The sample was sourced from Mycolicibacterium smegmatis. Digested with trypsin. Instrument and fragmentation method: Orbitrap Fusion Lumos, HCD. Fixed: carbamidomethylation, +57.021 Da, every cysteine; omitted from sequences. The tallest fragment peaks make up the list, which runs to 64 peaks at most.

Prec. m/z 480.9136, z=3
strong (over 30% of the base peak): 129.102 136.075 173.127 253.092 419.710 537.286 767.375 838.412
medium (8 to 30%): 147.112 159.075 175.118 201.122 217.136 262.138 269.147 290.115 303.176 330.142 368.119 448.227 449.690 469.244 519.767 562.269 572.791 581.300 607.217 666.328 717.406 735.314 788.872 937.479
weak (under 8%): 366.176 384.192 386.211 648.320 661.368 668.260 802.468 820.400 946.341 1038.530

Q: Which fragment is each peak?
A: y1 +R 175.12 | y2 +Q 303.18 | y4 +PH 537.29 | y4^2+ 269.15 | y5 +E 666.33 | y6 +T 767.38 | y6^2+ 384.19 | y7 +A 838.41 | y7^2+ 419.71 | y8 +V 937.48 | y8^2+ 469.24 | y9 +T 1038.53 | y9^2+ 519.77 | b2 +TG 159.08 | b3 +M 290.12 | y5-18 648.32 | y7-18 820.40 | int. TV-28 173.13 | int. TV 201.12

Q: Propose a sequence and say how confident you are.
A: TGMLTVATEPHQR (99%)

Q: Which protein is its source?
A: FAD dependent oxidoreductase (MSMEI_3576, I7GBV1), residues 148 to 160; number of other genes with the same peptide: 1.